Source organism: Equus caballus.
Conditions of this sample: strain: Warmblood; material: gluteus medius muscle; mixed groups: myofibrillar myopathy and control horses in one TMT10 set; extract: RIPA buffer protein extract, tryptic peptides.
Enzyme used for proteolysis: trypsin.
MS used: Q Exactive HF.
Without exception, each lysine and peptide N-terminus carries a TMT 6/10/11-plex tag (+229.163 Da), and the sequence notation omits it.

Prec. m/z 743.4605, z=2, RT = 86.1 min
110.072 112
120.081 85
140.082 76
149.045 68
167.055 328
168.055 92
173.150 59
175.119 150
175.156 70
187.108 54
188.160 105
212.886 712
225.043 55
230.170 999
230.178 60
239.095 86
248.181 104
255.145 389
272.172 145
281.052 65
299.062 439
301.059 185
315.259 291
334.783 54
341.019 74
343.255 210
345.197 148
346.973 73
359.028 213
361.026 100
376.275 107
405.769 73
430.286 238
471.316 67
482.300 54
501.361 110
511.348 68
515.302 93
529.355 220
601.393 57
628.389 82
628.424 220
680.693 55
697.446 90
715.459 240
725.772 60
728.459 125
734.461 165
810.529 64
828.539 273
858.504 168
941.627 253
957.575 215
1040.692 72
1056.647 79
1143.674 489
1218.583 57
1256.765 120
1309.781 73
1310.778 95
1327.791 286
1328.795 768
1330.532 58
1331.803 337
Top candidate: LSVVSLLVSSPR
Match confidence: 99%
Mods: only the fixed ones | Precursor mass error: -4.4 ppm | Explained intensity: 46% | Bonds covered: 10 of 11 | Species: Equus caballus | Neutral mass: 1484.906 Da
Marked peaks: 175.12 -> y1, 272.17 -> y2, 858.50 -> y8, 957.58 -> y9, 1056.65 -> y10, 1143.67 -> y11, 343.26 -> b1, 430.29 -> b2, 529.36 -> b3, 628.42 -> b4, 715.46 -> b5, 828.54 -> b6, 941.63 -> b7, 1040.69 -> b8, 255.15 -> y2-NH3, 511.35 -> b3-H2O, 697.45 -> b5-H2O, 810.53 -> b6-H2O, 315.26 -> a1, 501.36 -> a3, 734.46 -> p-H2O²⁺, 230.17 -> intact tag